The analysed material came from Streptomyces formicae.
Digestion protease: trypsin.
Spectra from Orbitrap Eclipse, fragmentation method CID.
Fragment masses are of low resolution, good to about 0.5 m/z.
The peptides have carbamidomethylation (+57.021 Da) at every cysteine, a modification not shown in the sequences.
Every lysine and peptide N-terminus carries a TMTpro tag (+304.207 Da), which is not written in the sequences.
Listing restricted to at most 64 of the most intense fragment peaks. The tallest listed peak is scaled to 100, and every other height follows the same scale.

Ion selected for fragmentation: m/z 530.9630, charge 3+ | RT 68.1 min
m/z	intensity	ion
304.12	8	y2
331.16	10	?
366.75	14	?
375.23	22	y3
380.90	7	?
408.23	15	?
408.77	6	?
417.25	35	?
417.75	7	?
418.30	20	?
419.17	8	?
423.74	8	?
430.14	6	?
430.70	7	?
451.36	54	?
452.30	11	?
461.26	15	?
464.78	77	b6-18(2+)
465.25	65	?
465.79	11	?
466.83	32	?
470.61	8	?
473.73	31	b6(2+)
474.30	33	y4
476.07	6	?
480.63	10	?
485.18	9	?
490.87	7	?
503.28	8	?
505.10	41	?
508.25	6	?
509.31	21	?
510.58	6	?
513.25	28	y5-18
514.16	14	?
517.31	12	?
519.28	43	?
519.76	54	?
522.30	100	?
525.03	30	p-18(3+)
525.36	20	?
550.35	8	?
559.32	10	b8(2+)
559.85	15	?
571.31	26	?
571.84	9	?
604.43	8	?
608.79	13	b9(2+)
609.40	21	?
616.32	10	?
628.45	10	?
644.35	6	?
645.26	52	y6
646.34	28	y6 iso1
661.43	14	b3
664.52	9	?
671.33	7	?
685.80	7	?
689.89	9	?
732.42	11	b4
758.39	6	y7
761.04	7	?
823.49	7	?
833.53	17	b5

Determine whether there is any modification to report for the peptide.
None.

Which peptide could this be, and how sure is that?
DLQATLNGVAER
Confidence: high, 99%